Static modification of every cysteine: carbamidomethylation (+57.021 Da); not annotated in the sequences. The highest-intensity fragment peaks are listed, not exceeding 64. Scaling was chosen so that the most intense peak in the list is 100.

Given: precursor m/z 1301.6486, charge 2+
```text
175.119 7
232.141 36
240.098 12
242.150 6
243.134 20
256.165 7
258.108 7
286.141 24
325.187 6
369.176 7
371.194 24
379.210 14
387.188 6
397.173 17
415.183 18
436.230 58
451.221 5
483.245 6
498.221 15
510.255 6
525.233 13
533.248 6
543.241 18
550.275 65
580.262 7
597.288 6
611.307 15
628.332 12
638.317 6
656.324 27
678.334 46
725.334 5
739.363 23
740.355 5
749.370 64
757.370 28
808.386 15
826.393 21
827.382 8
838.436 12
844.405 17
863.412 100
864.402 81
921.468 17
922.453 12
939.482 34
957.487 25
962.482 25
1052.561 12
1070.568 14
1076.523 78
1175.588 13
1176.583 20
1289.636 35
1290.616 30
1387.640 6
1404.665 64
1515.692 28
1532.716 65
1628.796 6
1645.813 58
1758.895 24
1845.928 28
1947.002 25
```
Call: GDLEQLTSLLQNN(+0.98)VNVNAQNGFGR
Estimated probability: 55%
Close rivals: GDLEQLTSLLQN(+0.98)NVNVNAQNGFGR, probability 40%
These differ only in where the modification sits.
Organism: Homo sapiens
Fragment annotation (top candidate): 175.119 (y1) | 232.141 (y2) | 240.098 (int(EQ-18)) | 242.150 (int(QL)) | 243.134 (int(LE)) | 258.108 (int(EQ)) | 286.141 (b3) | 371.194 (int(LEQ)) | 379.210 (y3) | 387.188 (a4) | 397.173 (b4-18) | 415.183 (b4) | 436.230 (y4) | 525.233 (b5-18) | 533.248 (y5-17) | 543.241 (b5) | 550.275 (y5) | 628.332 (a6) | 638.317 (b6-18) | 656.324 (b6) | 678.334 (y6) | 739.363 (b7-18) | 740.355 (b7-17) | 749.370 (y7) | 757.370 (b7) | 826.393 (b8-18) | 827.382 (b8-17) | 844.405 (b8) | 863.412 (y8) | 939.482 (b9-18) | 957.487 (b9) | 962.482 (y9) | 1052.561 (b10-18) | 1070.568 (b10) | 1076.523 (y10) | 1175.588 (y11) | 1290.616 (y12) | 1387.640 (y13-17) | 1404.665 (y13) | 1515.692 (y14-17) | 1532.716 (y14) | 1628.796 (y15-17) | 1645.813 (y15) | 1758.895 (y16) | 1845.928 (y17)

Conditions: Species: Homo sapiens. The peptides come from proteins digested with trypsin. Fragmentation technique: HCD.